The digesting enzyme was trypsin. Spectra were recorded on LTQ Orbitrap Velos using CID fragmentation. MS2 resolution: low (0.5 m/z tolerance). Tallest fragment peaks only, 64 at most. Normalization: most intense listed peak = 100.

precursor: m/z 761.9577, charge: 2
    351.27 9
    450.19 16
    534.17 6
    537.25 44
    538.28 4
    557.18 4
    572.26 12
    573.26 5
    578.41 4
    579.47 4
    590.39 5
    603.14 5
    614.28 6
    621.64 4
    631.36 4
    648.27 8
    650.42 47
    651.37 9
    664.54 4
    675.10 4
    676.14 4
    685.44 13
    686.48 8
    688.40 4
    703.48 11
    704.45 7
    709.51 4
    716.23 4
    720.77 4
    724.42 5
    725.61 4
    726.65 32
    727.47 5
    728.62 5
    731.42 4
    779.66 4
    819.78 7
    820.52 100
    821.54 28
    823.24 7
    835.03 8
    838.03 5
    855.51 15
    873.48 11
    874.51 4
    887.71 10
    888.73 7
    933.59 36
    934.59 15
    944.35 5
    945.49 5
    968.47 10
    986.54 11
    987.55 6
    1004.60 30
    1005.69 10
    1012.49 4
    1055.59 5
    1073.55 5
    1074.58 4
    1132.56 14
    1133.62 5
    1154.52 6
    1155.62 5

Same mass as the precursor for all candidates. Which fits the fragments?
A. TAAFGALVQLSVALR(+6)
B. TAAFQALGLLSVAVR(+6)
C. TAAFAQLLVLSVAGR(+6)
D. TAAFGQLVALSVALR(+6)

TAAFQALGLLSVAVR(+6) (B).

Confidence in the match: firm
Identified fragments: y8 = 820.52, y6 = 650.42, y5 = 537.25, y9 = 933.59, y10 = 1004.60, y8 13C = 821.54, y4 = 450.19, b9-H2O = 855.51, y9 13C = 934.59, y11 = 1132.56, b7-H2O = 685.44, b6-H2O = 572.26, b10 = 986.54, b9 = 873.48, b7 = 703.48, b10-H2O = 968.47, y10 13C = 1005.69, y6 13C = 651.37, y3 = 351.27, b7 13C = 704.45, b6 = 590.39, y11 13C = 1133.62, b11-H2O = 1055.59, b11 = 1073.55, b9 13C = 874.51, y5 13C = 538.28, b11 13C = 1074.58